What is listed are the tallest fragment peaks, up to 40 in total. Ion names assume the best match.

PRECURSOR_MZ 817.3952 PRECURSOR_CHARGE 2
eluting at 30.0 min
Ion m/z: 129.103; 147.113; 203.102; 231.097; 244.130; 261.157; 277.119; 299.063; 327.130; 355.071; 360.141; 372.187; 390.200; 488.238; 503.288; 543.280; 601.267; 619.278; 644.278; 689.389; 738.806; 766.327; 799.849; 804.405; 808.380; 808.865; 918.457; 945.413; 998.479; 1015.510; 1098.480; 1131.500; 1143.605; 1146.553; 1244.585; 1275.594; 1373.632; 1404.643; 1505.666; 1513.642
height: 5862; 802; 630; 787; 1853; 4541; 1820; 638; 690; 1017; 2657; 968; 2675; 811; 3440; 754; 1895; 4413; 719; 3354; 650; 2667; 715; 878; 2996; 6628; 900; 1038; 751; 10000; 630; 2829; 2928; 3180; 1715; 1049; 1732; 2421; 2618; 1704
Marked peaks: [(147.113, "y(1) +K"), (261.157, "y(2) +N"), (390.200, "y(3) +E"), (503.288, "y(4) +L"), (689.389, "y(6) +SV"), (804.405, "y(7) +D"), (918.457, "y(8) +N"), (1015.510, "y(9) +P"), (1146.553, "y(10) +M"), (1275.594, "y(11) +E"), (1404.643, "y(12) +E"), (1505.666, "y(13) +T"), (488.238, "b(4)"), (619.278, "b(5) +M"), (945.413, "b(8) +PND"), (1131.500, "b(10) +SV"), (1244.585, "b(11) +L"), (1373.632, "b(12) +E"), (129.103, "y(1)-H2O"), (244.130, "y(2)-NH3"), (372.187, "y(3)-H2O"), (998.479, "y(9)-NH3"), (601.267, "b(5)-H2O"), (808.380, "p-H2O^2"), (203.102, "int. TE-CO"), (231.097, "int. TE"), (327.130, "int. PND"), (360.141, "int. TEE")]
Proposed peptides:
- KTEEMPNDSVLENK (very high)
Modified residues: none; Precursor mass error: +5.7 ppm; Bond coverage: 12 of 13; Protein match: Nuclear autoantigenic sperm protein (NASP, P49321); Position in protein: 489-502; Species: Homo sapiens; Observed mass: 1632.776 Da; Order not shown by the fragments: S9-V10

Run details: The sample was prepared from Homo sapiens. These are HCD spectra.